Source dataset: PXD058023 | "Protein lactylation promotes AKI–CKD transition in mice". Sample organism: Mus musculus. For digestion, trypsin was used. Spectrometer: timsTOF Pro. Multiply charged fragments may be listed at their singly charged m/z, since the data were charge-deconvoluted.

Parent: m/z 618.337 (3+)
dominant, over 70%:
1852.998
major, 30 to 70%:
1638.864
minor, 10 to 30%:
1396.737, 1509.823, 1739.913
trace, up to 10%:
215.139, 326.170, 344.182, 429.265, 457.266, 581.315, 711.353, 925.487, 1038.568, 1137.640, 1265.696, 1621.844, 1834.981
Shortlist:
1. ITELMQVLK[hydroxyisobutyryl]DLNHGR - 90%
Mods: hydroxyisobutyrylation on K9
Calculated mass: 1851.9877 Da
Bonds covered: 9 of 14
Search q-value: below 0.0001
Source protein: ATP-binding cassette sub-family D member 3 (Abcd3, P55096)
Position in protein: 391-405
Taxon: Mus musculus
Precursor neutral mass: 1851.989 Da
Order not fixed by the main ion series: D10-R15
Fragment matches:
b2	215.139
b3-H2O	326.170
b3	344.182
b4	457.266
y6	711.353
y7	925.487
y8	1038.568
y9	1137.640
y10	1265.696
y11	1396.737
y12	1509.823
y13	1638.864
y14	1739.913
p	1852.998